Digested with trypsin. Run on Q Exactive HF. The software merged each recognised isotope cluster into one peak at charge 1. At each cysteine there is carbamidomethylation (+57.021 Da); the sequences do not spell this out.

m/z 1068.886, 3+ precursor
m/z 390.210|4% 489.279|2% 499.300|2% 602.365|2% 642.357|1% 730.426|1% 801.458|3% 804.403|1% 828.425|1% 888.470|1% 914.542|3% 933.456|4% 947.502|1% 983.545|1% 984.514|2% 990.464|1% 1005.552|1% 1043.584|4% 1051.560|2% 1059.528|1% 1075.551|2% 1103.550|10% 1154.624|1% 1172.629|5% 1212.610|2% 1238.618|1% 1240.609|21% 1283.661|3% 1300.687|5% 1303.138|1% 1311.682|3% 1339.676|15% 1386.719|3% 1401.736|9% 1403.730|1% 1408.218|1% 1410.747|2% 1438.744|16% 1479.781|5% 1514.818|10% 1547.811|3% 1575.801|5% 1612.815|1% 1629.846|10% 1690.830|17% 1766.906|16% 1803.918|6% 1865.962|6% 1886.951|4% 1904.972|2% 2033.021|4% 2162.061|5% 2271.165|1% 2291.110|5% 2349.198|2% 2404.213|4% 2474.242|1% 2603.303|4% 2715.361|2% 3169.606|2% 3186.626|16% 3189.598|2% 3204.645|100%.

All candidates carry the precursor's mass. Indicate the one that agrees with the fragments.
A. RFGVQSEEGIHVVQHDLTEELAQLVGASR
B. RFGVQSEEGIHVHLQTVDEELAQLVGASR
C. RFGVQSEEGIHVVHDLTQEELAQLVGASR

Answer: C
In terms of matched b and y ions, the counts are 24 for A, 23 for B and 31 for C.

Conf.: almost certain, 99%
Interpreted peaks: y4 = 390.210, y5 = 489.279, y6 = 602.365, y7 = 730.426, y8 = 801.458, b7 = 804.403, y9 = 914.542, b9 = 990.464, y10 = 1043.584, y19²⁺ = 1051.560, a10 = 1075.551, b10 = 1103.550, y11-H2O = 1154.624, y11 = 1172.629, a11 = 1212.610, b11 = 1240.609, y12-NH3 = 1283.661, y12 = 1300.687, a12 = 1311.682, b12 = 1339.676, y13 = 1401.736, b25²⁺ = 1408.218, a13 = 1410.747, b13 = 1438.744, y14 = 1514.818, a14 = 1547.811, b14 = 1575.801, y15-NH3 = 1612.815, y15 = 1629.846, b15 = 1690.830, y16 = 1766.906, b16 = 1803.918, y17 = 1865.962, b17-H2O = 1886.951, b17 = 1904.972, b18 = 2033.021, b19 = 2162.061, b20 = 2291.110, b21 = 2404.213, b23 = 2603.303, precursor = 3204.645